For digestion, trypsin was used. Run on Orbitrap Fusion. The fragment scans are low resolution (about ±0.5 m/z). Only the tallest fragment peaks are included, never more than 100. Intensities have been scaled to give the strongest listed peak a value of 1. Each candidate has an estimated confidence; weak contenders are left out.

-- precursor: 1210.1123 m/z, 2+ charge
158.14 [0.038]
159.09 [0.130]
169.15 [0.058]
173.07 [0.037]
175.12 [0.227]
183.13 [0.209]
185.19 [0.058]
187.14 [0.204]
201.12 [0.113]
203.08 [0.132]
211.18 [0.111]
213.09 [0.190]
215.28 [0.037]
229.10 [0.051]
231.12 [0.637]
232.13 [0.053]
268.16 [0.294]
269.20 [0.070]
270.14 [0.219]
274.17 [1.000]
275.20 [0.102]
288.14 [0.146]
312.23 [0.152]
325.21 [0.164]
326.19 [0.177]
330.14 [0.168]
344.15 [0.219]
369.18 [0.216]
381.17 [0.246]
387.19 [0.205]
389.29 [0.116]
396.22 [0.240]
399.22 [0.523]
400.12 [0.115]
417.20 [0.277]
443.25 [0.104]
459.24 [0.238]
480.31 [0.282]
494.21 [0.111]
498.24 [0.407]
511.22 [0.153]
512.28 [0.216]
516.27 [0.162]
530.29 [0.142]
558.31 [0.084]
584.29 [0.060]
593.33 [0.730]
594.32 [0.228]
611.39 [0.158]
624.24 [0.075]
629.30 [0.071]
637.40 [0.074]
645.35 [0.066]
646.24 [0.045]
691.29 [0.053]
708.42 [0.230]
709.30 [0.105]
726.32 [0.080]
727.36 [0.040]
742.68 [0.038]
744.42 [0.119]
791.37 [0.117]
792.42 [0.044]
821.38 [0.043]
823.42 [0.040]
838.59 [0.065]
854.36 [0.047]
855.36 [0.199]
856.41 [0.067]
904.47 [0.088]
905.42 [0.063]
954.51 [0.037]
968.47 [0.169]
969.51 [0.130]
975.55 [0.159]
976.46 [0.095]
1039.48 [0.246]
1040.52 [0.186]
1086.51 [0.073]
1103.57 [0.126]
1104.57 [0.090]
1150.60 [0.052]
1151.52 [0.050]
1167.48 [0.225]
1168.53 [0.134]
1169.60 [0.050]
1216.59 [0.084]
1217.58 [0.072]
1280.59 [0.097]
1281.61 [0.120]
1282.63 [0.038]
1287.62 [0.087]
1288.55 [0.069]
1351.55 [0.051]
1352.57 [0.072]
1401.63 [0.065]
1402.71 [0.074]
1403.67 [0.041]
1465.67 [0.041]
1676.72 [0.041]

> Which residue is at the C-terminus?
Arginine, symbol R.

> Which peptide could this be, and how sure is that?
#1 VSVTEIDPINALQALM[Oxidation]DGFDVR, 98%

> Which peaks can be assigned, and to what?
| m/z | ion |
|---|---|
| 158.14 | y1-17 |
| 159.09 | a2 |
| 169.15 | b2-18 |
| 175.12 | y1 |
| 187.14 | b2 |
| 268.16 | b3-18 |
| 274.17 | y2 |
| 369.18 | b4-18 |
| 387.19 | b4 |
| 389.29 | y3 |
| 498.24 | b5-18 |
| 516.27 | b5 |
| 593.33 | y5 |
| 594.32 | y5 isotope |
| 611.39 | b6-18 |
| 629.30 | b6 |
| 691.29 | y6-17 |
| 708.42 | y6 |
| 709.30 | y6 isotope |
| 726.32 | b7-18 |
| 744.42 | b7 |
| 823.42 | b8-18 |
| 838.59 | y15^2+ |
| 855.36 | y7 |
| 856.41 | y7 isotope |
| 954.51 | b9 |
| 968.47 | y8 |
| 969.51 | y8 isotope |
| 1039.48 | y9 |
| 1150.60 | y10-17 |
| 1167.48 | y10 |
| 1168.53 | y10 isotope |
| 1280.59 | y11 |
| 1351.55 | y12 |
| 1465.67 | y13 |